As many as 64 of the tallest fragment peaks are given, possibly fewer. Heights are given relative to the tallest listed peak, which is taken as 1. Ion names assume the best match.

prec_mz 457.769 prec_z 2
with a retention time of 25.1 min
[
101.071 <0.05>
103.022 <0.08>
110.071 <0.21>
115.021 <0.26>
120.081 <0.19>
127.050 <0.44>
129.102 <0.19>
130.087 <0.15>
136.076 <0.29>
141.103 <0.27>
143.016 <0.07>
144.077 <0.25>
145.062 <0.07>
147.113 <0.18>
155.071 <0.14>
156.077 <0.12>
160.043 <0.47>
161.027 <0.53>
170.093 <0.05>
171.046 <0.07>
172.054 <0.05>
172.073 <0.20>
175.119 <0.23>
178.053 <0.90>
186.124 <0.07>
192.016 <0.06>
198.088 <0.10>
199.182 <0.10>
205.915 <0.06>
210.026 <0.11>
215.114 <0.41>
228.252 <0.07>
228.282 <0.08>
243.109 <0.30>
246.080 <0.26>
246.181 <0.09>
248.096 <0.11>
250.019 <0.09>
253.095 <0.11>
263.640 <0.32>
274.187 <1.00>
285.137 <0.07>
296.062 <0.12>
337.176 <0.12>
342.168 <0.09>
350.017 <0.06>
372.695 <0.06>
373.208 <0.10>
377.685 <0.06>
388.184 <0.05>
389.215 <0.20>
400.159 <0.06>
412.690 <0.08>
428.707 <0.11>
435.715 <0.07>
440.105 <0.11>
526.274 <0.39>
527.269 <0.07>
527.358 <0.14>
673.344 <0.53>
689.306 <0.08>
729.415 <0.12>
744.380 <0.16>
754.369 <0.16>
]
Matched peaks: y1 +K at 147.113, y2 +V at 246.181, y5 +PLA at 527.358, y7 +SD at 729.415, b1 +(cam)-K at 186.124, b3 +SD at 388.184, y1-H2O at 129.102, y1-NH3 at 130.087
Sequence: (cam)-KSDPLAVK [0.30]; alternatively K(cam)SDPLAVK [0.10]; alternatively something else [0.60]

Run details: Species: Temnothorax nylanderi. The enzyme used for digestion was trypsin. Run on Q Exactive HF, fragmented with HCD.